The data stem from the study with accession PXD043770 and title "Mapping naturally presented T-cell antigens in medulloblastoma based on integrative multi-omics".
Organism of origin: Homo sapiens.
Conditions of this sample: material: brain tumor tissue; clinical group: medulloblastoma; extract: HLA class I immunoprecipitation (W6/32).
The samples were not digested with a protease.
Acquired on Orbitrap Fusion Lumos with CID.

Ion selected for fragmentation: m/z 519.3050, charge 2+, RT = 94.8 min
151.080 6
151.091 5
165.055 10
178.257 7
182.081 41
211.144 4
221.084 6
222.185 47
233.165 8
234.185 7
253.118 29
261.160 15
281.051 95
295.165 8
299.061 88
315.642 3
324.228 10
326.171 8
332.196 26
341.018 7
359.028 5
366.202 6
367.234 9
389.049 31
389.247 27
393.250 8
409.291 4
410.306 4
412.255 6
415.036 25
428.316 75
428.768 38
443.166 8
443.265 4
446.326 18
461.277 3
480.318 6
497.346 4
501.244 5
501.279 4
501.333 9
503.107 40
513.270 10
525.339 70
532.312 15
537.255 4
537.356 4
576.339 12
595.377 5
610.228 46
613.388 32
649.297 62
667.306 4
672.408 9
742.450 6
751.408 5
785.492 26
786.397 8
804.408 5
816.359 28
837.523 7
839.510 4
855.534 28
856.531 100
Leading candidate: QLIGIFLAY
Estimated confidence: possible
Also possible: LFLALNIAY (possible)
The evidence is split between these peptides.
Observed mass: 1036.595 Da
Ion assignments for the first candidate: 182.081 (y_1), 253.118 (y_2), 332.196 (internal-FLA), 366.202 (y_3), 412.255 (b_4), 497.346 (a_5), 513.270 (y_4), 525.339 (b_5), 672.408 (b_6), 785.492 (b_7), 839.510 (b_8-NH3), 856.531 (b_8)
Probably co-isolated: LFSIAPLIY, charge 2, m/z 518.81; its peaks: 261.160 (b_2), 295.165 (y_2), 461.277 (b_4), 532.312 (b_5), 576.339 (y_5), 742.450 (b_7), 855.534 (b_8)